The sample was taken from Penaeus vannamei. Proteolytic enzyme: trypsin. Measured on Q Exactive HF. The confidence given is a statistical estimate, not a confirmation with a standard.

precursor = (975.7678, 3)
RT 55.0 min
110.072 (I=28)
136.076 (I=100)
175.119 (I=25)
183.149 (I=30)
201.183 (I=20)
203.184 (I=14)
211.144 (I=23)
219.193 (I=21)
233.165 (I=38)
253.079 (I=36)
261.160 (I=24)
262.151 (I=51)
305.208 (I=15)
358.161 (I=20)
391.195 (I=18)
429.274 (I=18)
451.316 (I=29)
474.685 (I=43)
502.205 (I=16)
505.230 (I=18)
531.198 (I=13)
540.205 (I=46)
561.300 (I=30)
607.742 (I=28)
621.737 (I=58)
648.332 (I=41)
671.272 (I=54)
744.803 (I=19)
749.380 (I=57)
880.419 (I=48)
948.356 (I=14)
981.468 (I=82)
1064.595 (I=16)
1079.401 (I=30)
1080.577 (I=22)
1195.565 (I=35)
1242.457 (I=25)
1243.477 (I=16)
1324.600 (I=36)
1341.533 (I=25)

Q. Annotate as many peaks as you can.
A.
- imm. H, 110.072
- imm. Y, 136.076
- y1, 175.119
- internal-FI-CO, 233.165
- internal-FI, 261.160
- y2, 262.151
- internal-IED, 358.161
- y3, 391.195
- b8++, 474.685
- internal-FIED, 505.230
- b9-H2O++, 531.198
- b9++, 540.205
- y5, 561.300
- b10++, 621.737
- y6, 648.332
- b11++, 671.272
- b12++, 744.803
- y7, 749.380
- y8, 880.419
- b8, 948.356
- y9, 981.468
- b9, 1079.401
- y11, 1195.565
- b10, 1242.457
- y12, 1324.600
- b11, 1341.533

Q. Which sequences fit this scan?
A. ESHPHDMNMYVFIEDVTMTSGIESR (prob. 0.99)

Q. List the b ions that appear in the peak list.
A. b8, b9, b10, b11 and b12.